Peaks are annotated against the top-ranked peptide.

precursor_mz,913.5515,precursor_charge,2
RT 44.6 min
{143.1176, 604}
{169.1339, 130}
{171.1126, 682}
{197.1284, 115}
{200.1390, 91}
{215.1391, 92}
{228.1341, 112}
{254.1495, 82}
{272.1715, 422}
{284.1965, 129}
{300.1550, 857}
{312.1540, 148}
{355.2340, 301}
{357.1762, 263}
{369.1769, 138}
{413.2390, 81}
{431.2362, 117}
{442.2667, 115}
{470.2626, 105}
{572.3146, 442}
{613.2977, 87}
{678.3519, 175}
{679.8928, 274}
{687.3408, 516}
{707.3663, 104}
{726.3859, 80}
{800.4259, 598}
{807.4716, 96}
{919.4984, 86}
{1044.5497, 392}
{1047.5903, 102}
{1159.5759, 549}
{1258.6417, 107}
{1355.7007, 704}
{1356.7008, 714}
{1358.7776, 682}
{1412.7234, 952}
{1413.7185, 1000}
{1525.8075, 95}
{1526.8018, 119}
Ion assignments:
431.2362 → y4
919.4984 → y8
1047.5903 → y9 +K
1358.7776 → y12 +PTI
679.8928 → y12^2+
807.4716 → y15^2+ +AAL
284.1965 → b3 +IVA
355.2340 → b4 +A
Rank 1: IVAALPTIKFLLDQGAR (90%)
Modified residues: none
Molecular formula: C85H144N22O22
Error: +3.2 ppm
Intensity explained: 14%
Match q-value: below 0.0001
Taxon: Akkermansia muciniphila
Precursor neutral mass: 1825.088 Da
Order not fixed by the main ion series: I1-V2, P6-I8, F10-D13, Q14-R17
Probably mixed in: GIEIGPVDMLIDSNVPR/2 at m/z 912.98, with b2 171.1126, y2 272.1715, b3 300.1550, b4 413.2390, b5 470.2626, y5 572.3146, y6 687.3408, y7 800.4259, y9 1044.5497, y10 1159.5759, y11 1258.6417, y12 1355.7007, y13 1412.7234, y14 1525.8075

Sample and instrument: Sample from Akkermansia muciniphila ATCC BAA-835. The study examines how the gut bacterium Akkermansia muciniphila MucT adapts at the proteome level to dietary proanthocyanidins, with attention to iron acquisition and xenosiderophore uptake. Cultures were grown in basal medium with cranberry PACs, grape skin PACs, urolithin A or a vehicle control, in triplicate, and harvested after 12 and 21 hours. Digest: trypsin. Fragmentation by HCD; spectra measured on Orbitrap Exploris 480.